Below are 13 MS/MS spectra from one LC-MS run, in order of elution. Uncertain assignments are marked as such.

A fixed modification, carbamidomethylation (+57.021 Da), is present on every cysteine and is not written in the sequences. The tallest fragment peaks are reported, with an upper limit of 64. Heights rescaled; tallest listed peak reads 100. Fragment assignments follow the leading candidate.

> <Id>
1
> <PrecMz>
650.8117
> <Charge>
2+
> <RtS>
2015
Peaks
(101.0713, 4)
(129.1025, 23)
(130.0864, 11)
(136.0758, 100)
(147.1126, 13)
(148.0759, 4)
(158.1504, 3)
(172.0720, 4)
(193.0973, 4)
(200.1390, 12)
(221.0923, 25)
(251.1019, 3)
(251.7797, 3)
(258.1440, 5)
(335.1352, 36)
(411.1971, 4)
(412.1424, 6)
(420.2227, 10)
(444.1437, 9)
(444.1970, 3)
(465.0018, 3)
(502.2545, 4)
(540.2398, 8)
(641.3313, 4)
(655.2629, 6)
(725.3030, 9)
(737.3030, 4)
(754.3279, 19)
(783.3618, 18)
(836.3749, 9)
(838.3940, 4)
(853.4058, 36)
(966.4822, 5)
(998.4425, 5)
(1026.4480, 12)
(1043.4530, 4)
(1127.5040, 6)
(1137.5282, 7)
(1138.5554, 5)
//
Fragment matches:
- Q immonium, 101.0713
- y1-H2O, 129.1025
- y1-NH3, 130.0864
- Y immonium, 136.0758
- y1, 147.1126
- int. GN, 172.0720
- a2, 193.0973
- b2, 221.0923
- y2-NH3, 258.1440
- b3, 335.1352
- y4, 540.2398
- y5, 655.2629
- y6-NH3, 737.3030
- y6, 754.3279
- y7-NH3, 836.3749
- y7, 853.4058
- y8, 966.4822
- b9, 1026.4480
Possible peptides:
  YGNIVVDENQK with a sodium ion in place of a proton (+21.982 Da); the site is not settled - good, 90%

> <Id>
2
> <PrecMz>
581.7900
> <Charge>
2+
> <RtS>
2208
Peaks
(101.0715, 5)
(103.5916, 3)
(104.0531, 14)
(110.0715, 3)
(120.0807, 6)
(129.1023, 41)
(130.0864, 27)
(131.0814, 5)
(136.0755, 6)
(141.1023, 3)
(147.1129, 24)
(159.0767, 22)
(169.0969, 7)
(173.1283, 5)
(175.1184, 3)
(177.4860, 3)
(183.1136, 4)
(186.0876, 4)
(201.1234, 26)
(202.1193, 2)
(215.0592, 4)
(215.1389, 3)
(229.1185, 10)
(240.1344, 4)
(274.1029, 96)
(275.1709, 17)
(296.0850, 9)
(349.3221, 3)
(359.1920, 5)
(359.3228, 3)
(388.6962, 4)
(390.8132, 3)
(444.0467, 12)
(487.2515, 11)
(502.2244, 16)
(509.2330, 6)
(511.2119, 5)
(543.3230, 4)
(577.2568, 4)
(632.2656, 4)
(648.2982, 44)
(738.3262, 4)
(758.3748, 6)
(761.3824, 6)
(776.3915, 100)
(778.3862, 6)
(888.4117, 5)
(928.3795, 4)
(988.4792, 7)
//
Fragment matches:
- y1-H2O, 129.1023
- y1-NH3, 130.0864
- a2, 131.0814
- int. PA-CO, 141.1023
- y1, 147.1129
- b2, 159.0767
- int. PA, 169.0969
- y2-NH3, 201.1234
- int. DI, 229.1185
- b3, 274.1029
- y3, 275.1709
- y8++, 388.6962
- int. PAVPD[+21.9819], 502.2244
- y5, 509.2330
- y8-H2O, 758.3748
- y8, 776.3915
- b9, 888.4117
Possible peptides:
  TGDIPAVPDGAK with a sodium ion in place of a proton (+21.982 Da) (unlocalised) - good, 90%

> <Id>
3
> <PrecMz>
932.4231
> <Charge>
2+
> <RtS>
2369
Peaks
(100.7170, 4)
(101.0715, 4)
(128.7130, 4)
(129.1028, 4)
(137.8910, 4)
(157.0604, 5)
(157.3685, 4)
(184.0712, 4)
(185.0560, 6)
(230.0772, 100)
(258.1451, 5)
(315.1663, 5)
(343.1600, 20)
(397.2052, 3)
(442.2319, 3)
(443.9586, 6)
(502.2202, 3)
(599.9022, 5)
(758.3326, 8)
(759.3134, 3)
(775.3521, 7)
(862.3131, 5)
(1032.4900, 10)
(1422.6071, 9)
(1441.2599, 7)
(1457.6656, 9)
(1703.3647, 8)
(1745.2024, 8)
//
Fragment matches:
- Q immonium, 101.0715
- y1-H2O, 129.1028
- b2, 230.0772
- y2-H2O, 258.1451
- a3, 315.1663
- b3, 343.1600
- b4, 442.2319
- y4-NH3, 502.2202
- y6-NH3, 758.3326
- y6, 775.3521
- y9, 1032.4900
- y12, 1422.6071
Possible peptides:
  NN[+0.9840]LVCTETGVQQQDEK - tentative, 45%
  N[+0.9840]NLVCTETGVQQQDEK - tentative, 45%
The site of the modification is ambiguous.

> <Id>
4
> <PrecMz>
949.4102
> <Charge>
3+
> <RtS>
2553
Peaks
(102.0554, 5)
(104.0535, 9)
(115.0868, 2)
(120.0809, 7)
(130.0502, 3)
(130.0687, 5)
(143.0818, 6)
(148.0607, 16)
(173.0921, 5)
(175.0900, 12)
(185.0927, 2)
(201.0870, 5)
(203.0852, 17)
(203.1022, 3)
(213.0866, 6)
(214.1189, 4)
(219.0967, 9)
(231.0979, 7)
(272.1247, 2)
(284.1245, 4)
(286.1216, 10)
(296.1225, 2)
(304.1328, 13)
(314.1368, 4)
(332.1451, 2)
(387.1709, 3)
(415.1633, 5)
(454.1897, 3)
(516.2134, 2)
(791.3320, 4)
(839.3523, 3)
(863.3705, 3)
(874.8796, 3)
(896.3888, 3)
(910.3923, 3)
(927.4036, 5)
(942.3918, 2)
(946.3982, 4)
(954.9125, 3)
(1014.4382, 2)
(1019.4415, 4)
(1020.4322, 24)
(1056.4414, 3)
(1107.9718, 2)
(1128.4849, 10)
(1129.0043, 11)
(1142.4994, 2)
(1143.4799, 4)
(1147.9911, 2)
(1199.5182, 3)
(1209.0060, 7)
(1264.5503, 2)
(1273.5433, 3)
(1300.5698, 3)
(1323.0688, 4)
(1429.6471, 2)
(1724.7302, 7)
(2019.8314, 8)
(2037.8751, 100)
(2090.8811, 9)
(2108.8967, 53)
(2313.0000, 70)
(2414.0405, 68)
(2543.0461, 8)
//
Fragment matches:
- E immonium, 102.0554
- M immonium, 104.0535
- int. AA-CO, 115.0868
- F immonium, 120.0809
- y1-H2O, 130.0502
- int. AA, 143.0818
- y1, 148.0607
- int. AT, 173.0921
- a2, 175.0900
- int. PS, 185.0927
- y2-H2O, 201.0870
- b2, 203.0852
- int. TE-CO, 203.1022
- int. TE-H2O, 213.0866
- int. AAA, 214.1189
- y2, 219.0967
- int. TE, 231.0979
- y3-H2O, 272.1247
- b3-H2O, 286.1216
- int. PSE-H2O, 296.1225
- b3, 304.1328
- int. PSE, 314.1368
- int. TET, 332.1451
- b4-H2O, 415.1633
- b5-H2O, 516.2134
- b8-H2O, 791.3320
- y19++, 927.4036
- y21++, 1019.4415
- b22++, 1107.9718
- y23++, 1128.4849
- b23++, 1143.4799
- y24-H2O++, 1147.9911
- b24-NH3++, 1199.5182
- y15, 1429.6471
- y18, 1724.7302
- y21-H2O, 2019.8314
- y21, 2037.8751
- y22-H2O, 2090.8811
- y22, 2108.8967
- y24, 2313.0000
- y25, 2414.0405
- y26, 2543.0461
Possible peptides:
  MATETGFAPSEGSEAAREQGGQAEAAAAE + a sodium ion in place of a proton (+21.982 Da) (site open) - good, 90%

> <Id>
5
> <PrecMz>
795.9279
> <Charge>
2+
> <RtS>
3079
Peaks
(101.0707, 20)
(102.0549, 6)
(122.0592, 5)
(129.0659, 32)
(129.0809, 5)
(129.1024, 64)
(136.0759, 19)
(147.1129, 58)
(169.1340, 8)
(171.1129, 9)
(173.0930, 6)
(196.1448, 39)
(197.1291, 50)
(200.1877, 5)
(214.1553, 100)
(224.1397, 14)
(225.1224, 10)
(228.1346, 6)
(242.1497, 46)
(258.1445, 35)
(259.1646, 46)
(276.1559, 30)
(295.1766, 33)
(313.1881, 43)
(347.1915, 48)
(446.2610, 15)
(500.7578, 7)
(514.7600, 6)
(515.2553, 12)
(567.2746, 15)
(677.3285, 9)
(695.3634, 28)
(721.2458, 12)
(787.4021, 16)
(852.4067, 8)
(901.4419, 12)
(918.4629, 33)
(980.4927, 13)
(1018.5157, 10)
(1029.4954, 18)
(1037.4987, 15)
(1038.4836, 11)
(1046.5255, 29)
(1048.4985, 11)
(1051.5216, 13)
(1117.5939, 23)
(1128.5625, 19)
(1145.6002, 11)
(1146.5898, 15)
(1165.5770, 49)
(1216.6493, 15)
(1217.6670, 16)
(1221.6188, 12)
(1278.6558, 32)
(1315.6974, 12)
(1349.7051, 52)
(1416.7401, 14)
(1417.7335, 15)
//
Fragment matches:
- a1, 101.0707
- E immonium, 102.0549
- int. AG, 129.0659
- y1-H2O, 129.1024
- y1, 147.1129
- int. GL, 171.1129
- a2, 214.1553
- b2-H2O, 224.1397
- b2-NH3, 225.1224
- int. IN, 228.1346
- b2, 242.1497
- y2-H2O, 258.1445
- y2, 276.1559
- b3-H2O, 295.1766
- b3, 313.1881
- y3, 347.1915
- y4, 446.2610
- precursor-NH3++, 787.4021
- b9-NH3, 901.4419
- b9, 918.4629
- y10, 980.4927
- b11-NH3, 1029.4954
- b11, 1046.5255
- a12, 1117.5939
- b12-NH3, 1128.5625
- b12, 1145.6002
- y12, 1165.5770
- y13, 1278.6558
- b14, 1315.6974
- y14, 1349.7051
Possible peptides:
  QIAINAGLDGAVVAEK, carrying a sodium ion in place of a proton (+21.982 Da) at an undetermined site - good, 90%

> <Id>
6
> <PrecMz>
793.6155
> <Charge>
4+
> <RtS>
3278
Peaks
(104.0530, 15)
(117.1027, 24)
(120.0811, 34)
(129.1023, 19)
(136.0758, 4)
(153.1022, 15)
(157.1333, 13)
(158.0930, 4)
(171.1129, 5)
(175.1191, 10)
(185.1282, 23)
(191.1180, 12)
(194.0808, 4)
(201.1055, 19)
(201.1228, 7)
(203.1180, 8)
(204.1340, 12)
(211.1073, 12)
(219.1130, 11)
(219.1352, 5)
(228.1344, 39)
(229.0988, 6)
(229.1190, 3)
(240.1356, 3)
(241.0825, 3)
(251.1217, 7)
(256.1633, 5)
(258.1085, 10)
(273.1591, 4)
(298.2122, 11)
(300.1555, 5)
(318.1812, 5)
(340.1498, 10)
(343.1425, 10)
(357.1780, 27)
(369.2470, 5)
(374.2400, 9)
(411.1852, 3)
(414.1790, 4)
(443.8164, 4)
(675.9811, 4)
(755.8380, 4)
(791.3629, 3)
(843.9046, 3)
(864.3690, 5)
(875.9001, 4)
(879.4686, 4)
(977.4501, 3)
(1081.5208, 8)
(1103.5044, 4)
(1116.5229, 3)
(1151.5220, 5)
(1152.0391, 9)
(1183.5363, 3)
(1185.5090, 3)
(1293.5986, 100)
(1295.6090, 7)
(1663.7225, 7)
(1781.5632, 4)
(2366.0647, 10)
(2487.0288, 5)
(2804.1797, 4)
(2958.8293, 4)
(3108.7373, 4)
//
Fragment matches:
- M immonium, 104.0530
- F immonium, 120.0811
- y1-H2O, 129.1023
- Y immonium, 136.0758
- y2, 204.1340
- b2-NH3, 211.1073
- b2, 228.1344
- int. EVA, 300.1555
- int. VAF, 318.1812
- b3-NH3, 340.1498
- int. PMN, 343.1425
- b3, 357.1780
- y4, 374.2400
- int. PMNA, 414.1790
- y16++, 875.9001
- y10-NH3, 1151.5220
- y22++, 1183.5363
- y22, 2366.0647
Possible peptides:
  VQEVAFMPMNASDGPHYGANM[+15.9949]KFEEGLGK picked at isotope +1 - tentative, 45%
  VQEVAFMPMNASDGPH[+15.9949]YGANMKFEEGLGK picked at isotope +1 - speculative, 10%
  something else - tentative, 45%
The site of the modification is ambiguous.

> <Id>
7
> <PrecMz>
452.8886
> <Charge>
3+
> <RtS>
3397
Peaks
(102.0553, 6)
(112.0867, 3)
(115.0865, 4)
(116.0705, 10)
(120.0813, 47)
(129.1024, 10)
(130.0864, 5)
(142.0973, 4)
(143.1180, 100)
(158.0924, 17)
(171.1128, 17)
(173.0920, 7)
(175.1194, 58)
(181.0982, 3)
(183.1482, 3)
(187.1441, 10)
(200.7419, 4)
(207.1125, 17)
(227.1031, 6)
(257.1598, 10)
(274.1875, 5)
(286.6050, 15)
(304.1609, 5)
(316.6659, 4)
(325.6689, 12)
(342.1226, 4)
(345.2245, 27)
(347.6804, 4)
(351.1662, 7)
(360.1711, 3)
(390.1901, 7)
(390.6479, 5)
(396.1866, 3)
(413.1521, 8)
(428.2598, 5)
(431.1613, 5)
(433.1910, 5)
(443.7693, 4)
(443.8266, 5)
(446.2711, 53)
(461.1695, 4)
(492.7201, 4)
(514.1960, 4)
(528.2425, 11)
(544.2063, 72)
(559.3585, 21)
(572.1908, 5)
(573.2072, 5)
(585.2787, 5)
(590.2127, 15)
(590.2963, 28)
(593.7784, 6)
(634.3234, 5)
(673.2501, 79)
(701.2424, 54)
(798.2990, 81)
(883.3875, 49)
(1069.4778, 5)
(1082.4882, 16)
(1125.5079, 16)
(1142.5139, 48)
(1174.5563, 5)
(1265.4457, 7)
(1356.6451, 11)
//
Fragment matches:
- E immonium, 102.0553
- R-NH3 immonium, 112.0867
- F immonium, 120.0813
- a2, 143.1180
- y1-NH3, 158.0924
- b2, 171.1128
- int. TA, 173.0920
- y1, 175.1194
- int. EP, 227.1031
- y2-NH3, 257.1598
- y2, 274.1875
- y3, 345.2245
- y10+++, 396.1866
- y4-H2O, 428.2598
- y4, 446.2711
- y5, 559.3585
- y10++, 593.7784
- a6, 673.2501
- b6, 701.2424
- b7, 798.2990
- y9-NH3, 1082.4882
- precursor, 1356.6451
Possible peptides:
  GLSFEEPLTAVR and a calcium ion in place of two protons (+37.947 Da), position not fixed by the fragments - good, 90%

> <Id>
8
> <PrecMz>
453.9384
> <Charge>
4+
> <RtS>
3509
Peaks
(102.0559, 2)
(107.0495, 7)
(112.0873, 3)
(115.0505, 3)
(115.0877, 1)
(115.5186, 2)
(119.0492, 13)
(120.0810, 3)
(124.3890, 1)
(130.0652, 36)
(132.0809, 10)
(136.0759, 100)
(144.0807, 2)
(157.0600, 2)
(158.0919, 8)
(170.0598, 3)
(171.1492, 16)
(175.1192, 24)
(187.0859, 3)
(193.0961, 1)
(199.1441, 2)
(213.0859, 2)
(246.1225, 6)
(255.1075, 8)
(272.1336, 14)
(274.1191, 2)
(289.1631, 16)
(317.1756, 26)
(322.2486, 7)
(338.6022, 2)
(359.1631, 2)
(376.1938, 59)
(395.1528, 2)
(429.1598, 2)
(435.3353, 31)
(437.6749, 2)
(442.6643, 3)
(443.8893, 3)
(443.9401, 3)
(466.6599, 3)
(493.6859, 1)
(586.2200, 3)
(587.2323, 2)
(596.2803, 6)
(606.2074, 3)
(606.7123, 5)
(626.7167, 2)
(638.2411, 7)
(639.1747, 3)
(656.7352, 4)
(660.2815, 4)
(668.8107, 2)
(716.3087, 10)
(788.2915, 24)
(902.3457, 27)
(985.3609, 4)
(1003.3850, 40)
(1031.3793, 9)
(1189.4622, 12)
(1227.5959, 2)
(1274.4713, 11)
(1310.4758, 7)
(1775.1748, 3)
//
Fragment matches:
- E immonium, 102.0559
- R-NH3 immonium, 112.0873
- Y immonium, 136.0759
- y1-NH3, 158.0919
- a2, 171.1492
- y1, 175.1192
- b2, 199.1441
- int. SW-CO, 246.1225
- y2-NH3, 272.1336
- int. SW, 274.1191
- y2, 289.1631
- y3-NH3, 359.1631
- y3, 376.1938
- y5, 596.2803
- b6, 788.2915
- b7, 902.3457
- a8, 1003.3850
- b8, 1031.3793
- b10, 1274.4713
Possible peptides:
  VVSWYDNEWGYSNR, carrying a calcium ion in place of two protons (+37.947 Da) at an undetermined site - good, 90%

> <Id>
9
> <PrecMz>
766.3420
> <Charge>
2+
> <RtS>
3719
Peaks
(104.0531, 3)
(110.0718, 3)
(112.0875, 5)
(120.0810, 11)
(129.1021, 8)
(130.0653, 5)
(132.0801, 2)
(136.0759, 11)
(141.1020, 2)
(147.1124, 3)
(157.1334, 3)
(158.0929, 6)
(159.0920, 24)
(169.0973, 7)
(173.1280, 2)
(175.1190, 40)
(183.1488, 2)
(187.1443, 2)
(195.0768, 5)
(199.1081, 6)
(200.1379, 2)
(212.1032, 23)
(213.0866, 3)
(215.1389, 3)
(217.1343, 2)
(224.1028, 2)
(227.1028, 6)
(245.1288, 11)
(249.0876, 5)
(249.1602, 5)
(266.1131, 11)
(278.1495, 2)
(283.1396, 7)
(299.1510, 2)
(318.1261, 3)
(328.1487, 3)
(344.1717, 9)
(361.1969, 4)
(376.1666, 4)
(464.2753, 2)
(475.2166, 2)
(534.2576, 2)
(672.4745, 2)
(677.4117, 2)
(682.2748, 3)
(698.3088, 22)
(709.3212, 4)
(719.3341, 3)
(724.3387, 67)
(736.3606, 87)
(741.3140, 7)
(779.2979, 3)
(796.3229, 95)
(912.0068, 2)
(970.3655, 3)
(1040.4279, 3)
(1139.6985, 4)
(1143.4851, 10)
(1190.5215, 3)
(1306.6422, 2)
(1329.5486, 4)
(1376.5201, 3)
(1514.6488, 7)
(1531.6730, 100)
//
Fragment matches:
- M immonium, 104.0531
- R-NH3 immonium, 112.0875
- F immonium, 120.0810
- Y immonium, 136.0759
- int. PA-CO, 141.1020
- y1-NH3, 158.0929
- W immonium, 159.0920
- int. PA, 169.0973
- y1, 175.1190
- b2-NH3, 195.0768
- b2, 212.1032
- int. PF-CO, 217.1343
- int. PF, 245.1288
- b3-NH3, 266.1131
- b3, 283.1396
- int. MW, 318.1261
- y2-NH3, 344.1717
- y2, 361.1969
- int. PFM, 376.1666
- y3-NH3, 475.2166
- y11++, 709.3212
- y5-NH3, 719.3341
- y5, 736.3606
- b7-NH3, 779.2979
- b7, 796.3229
- precursor, 1531.6730
Possible peptides:
  NPAVYNDPFMWR with a sodium ion in place of a proton (+21.982 Da); the site is not settled - good, 90%

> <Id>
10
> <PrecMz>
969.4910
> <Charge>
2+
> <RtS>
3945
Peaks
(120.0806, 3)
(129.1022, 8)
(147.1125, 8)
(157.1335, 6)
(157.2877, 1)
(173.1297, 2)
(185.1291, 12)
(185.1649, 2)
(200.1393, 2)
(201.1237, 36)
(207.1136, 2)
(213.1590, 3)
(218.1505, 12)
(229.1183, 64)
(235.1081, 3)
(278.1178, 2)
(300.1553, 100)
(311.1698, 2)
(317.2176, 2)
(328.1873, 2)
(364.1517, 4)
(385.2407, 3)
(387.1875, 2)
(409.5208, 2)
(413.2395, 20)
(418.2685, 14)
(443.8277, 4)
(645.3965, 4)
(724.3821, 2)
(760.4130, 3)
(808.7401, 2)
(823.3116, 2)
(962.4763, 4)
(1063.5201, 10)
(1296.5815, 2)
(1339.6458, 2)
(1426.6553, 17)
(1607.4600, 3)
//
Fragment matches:
- F immonium, 120.0806
- y1-H2O, 129.1022
- y1, 147.1125
- int. IA-CO, 157.1335
- int. IA, 185.1291
- int. LV-CO, 185.1649
- y2-H2O, 200.1393
- a2, 201.1237
- int. SF-CO, 207.1136
- int. LV, 213.1590
- y2, 218.1505
- b2, 229.1183
- int. SF, 235.1081
- b3, 300.1553
- y3, 317.2176
- int. SFE, 364.1517
- b4, 413.2395
- y4, 418.2685
- y6, 645.3965
- y7, 760.4130
- y9, 962.4763
- b10, 1063.5201
- y12, 1339.6458
- y13, 1426.6553
Possible peptides:
  DIALVSFETSDN[+0.9840]NITVAK - good, 90%
  DIALVSFETSDNN[+0.9840]ITVAK - speculative, 5%
The site of the modification is ambiguous.
Precursor mass error: +2.3 ppm
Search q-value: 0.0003
Order not fixed by the main ion series: D1-I2, F7-T9, N13-I14

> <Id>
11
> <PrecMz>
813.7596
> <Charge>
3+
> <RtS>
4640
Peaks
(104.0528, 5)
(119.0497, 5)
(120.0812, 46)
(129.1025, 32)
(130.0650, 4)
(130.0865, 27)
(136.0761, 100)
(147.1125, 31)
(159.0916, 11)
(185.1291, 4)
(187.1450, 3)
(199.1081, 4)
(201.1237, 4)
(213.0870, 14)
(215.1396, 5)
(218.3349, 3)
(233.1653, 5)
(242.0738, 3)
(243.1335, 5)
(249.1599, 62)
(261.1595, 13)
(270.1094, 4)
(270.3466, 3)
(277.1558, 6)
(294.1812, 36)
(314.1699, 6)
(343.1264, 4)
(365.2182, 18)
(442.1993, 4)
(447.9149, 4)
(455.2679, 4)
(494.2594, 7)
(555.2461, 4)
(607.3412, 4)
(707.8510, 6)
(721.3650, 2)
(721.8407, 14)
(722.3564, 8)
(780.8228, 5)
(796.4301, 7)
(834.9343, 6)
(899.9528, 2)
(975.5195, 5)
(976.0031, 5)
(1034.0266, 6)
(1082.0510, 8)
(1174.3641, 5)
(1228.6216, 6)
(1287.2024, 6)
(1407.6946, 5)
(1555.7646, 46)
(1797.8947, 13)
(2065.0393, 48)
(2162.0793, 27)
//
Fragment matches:
- F immonium, 120.0812
- y1-H2O, 129.1025
- y1-NH3, 130.0865
- Y immonium, 136.0761
- y1, 147.1125
- W immonium, 159.0916
- int. IA, 185.1291
- int. TI-CO, 187.1450
- int. PN[+0.9840], 213.0870
- int. TI, 215.1396
- int. LE, 243.1335
- a2, 249.1599
- int. PN[+0.9840]G, 270.1094
- b2, 277.1558
- y2, 294.1812
- int. LEA, 314.1699
- y3, 365.2182
- y4, 494.2594
- y5, 607.3412
- y13++, 796.4301
- y17++, 975.5195
- y18, 2065.0393
- y19, 2162.0793
Possible peptides:
  YLPN[+0.9840]GSTIALTDREWILEAFK picked at isotope +1 - good, 90%
Order not fixed by the main ion series: Y1-L2, G5-I8, A9-I16

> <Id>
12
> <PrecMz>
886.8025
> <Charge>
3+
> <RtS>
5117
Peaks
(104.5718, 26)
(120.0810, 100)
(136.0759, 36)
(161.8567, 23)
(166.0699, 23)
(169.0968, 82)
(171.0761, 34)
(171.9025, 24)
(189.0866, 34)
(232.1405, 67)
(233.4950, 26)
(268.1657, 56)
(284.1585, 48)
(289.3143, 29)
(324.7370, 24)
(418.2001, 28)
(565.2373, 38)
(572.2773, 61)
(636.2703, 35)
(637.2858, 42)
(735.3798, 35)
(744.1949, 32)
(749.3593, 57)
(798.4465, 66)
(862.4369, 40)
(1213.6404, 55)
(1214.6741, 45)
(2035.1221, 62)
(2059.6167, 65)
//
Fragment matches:
- b2-H2O, 171.0761
- b2, 189.0866
- y2, 232.1405
- int. PAV, 268.1657
- b3-H2O, 284.1585
- y4, 418.2001
- y5, 565.2373
- y6-CH4SO, 572.2773
- y6, 636.2703
- y7, 749.3593
- y8-CH4SO, 798.4465
- y8, 862.4369
- y13-CH4SO, 1213.6404
Possible peptides:
  TSLPAVWAGGDIVLGASTVILAM[+15.9949]GEGR picked at isotope +1 - good, 90%
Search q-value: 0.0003
Order not fixed by the main ion series: T1-S2, L3-V19, G24-E25, G26-R27

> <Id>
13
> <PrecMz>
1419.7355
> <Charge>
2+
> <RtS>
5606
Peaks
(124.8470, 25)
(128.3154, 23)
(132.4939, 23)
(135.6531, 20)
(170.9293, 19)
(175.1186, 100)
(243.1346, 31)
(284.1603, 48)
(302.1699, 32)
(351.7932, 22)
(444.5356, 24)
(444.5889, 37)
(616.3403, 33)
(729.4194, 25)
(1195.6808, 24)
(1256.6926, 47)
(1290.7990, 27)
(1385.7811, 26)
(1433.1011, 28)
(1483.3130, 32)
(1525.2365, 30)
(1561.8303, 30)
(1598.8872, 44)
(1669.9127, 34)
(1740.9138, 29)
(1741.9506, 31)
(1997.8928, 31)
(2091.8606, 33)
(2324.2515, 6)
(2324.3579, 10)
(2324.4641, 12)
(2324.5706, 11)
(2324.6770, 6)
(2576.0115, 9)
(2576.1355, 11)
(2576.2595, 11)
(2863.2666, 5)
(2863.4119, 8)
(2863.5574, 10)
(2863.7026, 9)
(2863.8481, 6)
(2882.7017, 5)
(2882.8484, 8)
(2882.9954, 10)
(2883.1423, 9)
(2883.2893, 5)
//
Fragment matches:
- y1, 175.1186
- b3-H2O, 284.1603
- b3, 302.1699
- y5, 616.3403
- y6, 729.4194
- y12, 1385.7811
- y15, 1598.8872
- y16, 1669.9127
Possible peptides:
  LSTLSSEDYTAAGGVESIVDILNLVDR picked at isotope +1 - good, 85%
  LSTISSEDYTAAGGVDSIVEILNLVDR picked at isotope +1 - speculative, 5%
The fragments do not clearly separate these candidates.
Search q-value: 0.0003
Order not fixed by the main ion series: L1-T3, L4-A11, G13-V15, E16-I21, N23-D26

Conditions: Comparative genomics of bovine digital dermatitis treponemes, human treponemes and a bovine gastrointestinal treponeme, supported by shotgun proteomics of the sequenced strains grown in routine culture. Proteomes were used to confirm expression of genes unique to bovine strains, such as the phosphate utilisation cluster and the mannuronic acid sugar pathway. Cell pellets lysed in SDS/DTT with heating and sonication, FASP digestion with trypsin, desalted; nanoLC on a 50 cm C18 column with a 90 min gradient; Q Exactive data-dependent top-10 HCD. Sample details: material: cell pellet. Peptides were generated by digestion with trypsin. Instrument of acquisition: Q Exactive.